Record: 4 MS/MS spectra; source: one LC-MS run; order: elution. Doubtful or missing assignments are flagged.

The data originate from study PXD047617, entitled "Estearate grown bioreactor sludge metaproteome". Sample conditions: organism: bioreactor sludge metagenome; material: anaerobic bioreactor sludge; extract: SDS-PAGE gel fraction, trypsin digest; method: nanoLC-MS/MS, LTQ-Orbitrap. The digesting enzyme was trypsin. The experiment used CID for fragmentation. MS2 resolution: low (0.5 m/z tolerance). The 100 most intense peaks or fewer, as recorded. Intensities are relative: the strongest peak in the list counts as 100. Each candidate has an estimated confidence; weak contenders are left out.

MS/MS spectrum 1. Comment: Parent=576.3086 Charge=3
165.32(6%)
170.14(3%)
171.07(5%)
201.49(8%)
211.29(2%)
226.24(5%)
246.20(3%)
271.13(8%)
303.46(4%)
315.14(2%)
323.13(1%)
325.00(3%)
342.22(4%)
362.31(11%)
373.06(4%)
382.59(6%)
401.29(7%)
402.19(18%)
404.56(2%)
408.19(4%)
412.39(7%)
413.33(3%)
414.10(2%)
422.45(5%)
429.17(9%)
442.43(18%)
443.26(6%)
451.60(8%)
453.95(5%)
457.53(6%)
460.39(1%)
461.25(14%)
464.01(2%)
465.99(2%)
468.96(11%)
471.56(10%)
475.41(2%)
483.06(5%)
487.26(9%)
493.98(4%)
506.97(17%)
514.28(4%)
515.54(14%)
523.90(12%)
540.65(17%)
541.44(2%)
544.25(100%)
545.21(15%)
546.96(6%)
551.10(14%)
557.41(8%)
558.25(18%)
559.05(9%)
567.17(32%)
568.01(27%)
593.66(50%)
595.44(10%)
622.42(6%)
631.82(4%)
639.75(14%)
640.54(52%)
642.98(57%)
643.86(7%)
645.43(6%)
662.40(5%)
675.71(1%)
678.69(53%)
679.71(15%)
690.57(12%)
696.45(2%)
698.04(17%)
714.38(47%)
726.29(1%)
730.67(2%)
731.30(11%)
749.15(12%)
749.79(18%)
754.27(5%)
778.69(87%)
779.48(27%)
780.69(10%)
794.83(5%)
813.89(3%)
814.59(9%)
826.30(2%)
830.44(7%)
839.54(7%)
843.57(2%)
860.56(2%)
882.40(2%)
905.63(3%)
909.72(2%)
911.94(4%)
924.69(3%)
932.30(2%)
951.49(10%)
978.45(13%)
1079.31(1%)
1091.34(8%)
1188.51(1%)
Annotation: [(461.25, "y4"), (451.60, "y8^2+"), (515.54, "y9^2+ +Q"), (544.25, "y10^2+ +G"), (593.66, "y11^2+ +V"), (642.98, "y12^2+ +V"), (429.17, "y12^3+"), (678.69, "y13^2+ +A"), (714.38, "y14^2+ +A"), (778.69, "y15^2+ +E"), (442.43, "b5"), (640.54, "b7 +VV"), (622.42, "b7-H2O"), (443.26, "b5 13C")]
Best match: VAEAAVVGQPDEVKGEK isolated at M+1 - 80% / VAEAAVVGQ(deam)PDEVKGEK - 20%
Either deamidation, or the instrument picked a heavier isotope.
Observed mass: 1725.904 Da (M+1 peak)

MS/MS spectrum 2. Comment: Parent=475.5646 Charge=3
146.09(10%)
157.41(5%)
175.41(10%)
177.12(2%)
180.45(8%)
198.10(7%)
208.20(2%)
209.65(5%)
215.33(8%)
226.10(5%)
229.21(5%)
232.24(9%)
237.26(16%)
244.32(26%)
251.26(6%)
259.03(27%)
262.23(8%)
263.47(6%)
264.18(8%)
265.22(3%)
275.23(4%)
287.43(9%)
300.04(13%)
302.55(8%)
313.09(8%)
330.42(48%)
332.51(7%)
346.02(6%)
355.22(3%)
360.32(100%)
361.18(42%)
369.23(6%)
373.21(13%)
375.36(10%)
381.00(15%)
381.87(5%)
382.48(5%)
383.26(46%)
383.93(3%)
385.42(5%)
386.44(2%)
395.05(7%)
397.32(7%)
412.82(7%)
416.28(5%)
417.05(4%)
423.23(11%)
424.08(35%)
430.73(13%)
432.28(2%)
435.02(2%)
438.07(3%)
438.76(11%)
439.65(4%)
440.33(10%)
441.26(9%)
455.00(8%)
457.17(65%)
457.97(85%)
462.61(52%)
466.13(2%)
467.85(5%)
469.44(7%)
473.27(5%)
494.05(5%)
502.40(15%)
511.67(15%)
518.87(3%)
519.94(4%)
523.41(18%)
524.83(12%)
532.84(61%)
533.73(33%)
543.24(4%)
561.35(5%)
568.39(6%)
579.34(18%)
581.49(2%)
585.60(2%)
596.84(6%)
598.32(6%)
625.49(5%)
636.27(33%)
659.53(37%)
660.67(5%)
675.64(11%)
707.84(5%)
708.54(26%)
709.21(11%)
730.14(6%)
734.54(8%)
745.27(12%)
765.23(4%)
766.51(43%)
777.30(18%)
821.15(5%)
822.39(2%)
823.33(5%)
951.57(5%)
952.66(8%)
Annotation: [(175.41, "y1 +R"), (232.24, "y2 +G"), (360.32, "y3 +Q"), (473.27, "y4 +I"), (237.26, "y4^2+"), (659.53, "y5 +W"), (330.42, "y5^2+"), (423.23, "y6^2+ +W"), (244.32, "b2 +DK"), (180.45, "b3^2+ +D"), (416.28, "b4 +G"), (579.34, "b5 +Y"), (383.26, "b6^2+ +W"), (951.57, "b7 +W"), (532.84, "b8^2+ +I"), (625.49, "b10^2+ +QG"), (660.67, "y5 13C")]
Best match: DKDGYWWIQGR isolated at M+1 - 99%
PTMs: none
Calculated mass: 1422.6680 Da
Observed mass: 1423.672 Da (M+1 peak)
Residues whose order the peaks leave open: D1-K2

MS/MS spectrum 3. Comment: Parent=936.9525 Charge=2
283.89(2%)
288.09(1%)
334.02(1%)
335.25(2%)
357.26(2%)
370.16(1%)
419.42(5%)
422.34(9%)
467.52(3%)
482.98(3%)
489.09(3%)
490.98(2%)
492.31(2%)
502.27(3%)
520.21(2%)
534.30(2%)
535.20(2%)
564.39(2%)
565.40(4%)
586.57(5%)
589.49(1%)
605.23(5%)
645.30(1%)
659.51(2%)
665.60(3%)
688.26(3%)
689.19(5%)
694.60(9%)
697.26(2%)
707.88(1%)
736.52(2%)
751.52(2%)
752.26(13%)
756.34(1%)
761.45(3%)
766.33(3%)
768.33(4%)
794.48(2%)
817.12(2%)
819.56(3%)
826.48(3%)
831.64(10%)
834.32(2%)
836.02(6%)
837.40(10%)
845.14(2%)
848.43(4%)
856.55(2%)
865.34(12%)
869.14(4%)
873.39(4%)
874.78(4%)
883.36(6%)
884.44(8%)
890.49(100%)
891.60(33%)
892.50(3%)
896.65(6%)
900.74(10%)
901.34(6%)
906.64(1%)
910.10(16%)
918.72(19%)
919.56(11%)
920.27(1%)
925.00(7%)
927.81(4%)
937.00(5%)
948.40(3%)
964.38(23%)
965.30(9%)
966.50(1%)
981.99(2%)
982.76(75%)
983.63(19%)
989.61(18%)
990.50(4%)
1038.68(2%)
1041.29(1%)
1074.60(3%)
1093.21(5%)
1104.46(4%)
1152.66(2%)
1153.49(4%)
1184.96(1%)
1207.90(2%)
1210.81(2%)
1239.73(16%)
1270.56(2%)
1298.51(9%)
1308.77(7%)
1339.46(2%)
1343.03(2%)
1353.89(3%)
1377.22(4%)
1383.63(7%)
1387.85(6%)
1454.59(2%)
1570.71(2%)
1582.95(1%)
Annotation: [(335.25, "y2 +C(cam)R"), (564.39, "y5 +TGA"), (890.49, "y8 +PQT"), (989.61, "y9 +V"), (1239.73, "y11 +SY"), (357.26, "b3 +NEL"), (982.76, "b8"), (1308.77, "b11 +PQT"), (502.27, "b4-H2O"), (492.31, "a4"), (891.60, "y8 13C"), (983.63, "b8 13C"), (990.50, "y9 13C")]
Best match: NELYLSYVPQTTGAC(cam)R isolated at M+1 - 99%
PTMs: carbamidomethylation on C15
Calculated mass: 1870.8883 Da
Observed mass: 1871.890 Da (M+1 peak)
Residues whose order the peaks leave open: N1-L3, Y4-L5, S6-Y7, P9-T11, T12-A14, C15-R16

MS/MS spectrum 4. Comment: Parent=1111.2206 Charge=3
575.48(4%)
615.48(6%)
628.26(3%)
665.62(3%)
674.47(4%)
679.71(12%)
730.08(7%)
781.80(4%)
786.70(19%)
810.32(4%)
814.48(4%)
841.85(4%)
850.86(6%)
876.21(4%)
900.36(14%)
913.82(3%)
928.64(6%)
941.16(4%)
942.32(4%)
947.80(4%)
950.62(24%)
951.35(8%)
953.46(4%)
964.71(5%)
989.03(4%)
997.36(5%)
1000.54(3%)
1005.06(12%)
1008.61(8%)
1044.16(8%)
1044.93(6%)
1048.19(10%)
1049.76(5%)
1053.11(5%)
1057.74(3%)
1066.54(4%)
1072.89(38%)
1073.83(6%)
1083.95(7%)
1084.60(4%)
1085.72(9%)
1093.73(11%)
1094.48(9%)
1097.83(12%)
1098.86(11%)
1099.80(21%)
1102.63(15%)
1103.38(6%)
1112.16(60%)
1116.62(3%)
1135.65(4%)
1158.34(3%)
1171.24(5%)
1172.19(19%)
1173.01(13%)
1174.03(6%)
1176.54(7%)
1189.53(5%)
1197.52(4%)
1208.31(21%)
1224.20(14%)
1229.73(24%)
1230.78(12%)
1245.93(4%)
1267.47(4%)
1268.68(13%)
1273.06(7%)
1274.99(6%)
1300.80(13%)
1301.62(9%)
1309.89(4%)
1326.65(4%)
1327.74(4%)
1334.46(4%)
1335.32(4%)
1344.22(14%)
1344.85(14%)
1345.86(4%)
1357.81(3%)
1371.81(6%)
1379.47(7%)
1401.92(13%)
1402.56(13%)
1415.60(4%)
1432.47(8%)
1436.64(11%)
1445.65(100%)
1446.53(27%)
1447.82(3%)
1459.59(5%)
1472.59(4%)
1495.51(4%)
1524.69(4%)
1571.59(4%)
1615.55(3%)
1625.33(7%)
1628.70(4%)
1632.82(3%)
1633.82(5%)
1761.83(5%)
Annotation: [(575.48, "y5"), (674.47, "y6 +V"), (1229.73, "y11"), (1357.81, "y12 +K"), (679.71, "y12^2+"), (786.70, "y14^2+ +IT"), (950.62, "y17^2+ +TVQ"), (1172.19, "y21^2+"), (1300.80, "y24^2+ +GEA"), (1344.22, "y25^2+ +S"), (1401.92, "y26^2+ +D"), (1445.65, "y27^2+ +S"), (1102.63, "b12"), (1189.53, "b13 +S"), (1432.47, "b15 +GW"), (1632.82, "b17 +TV"), (1415.60, "b15-NH3"), (900.36, "b10-H2O or y16^2+"), (1230.78, "y11 13C")]
Best match: NGN(deam)GVSDSGEALSGWTVQITKPDQSQVSVLTR - 70% / N(deam)GNGVSDSGEALSGWTVQITKPDQSQVSVLTR - 25%
Too few site-determining ions to place the modification firmly.
Observed mass: 3330.640 Da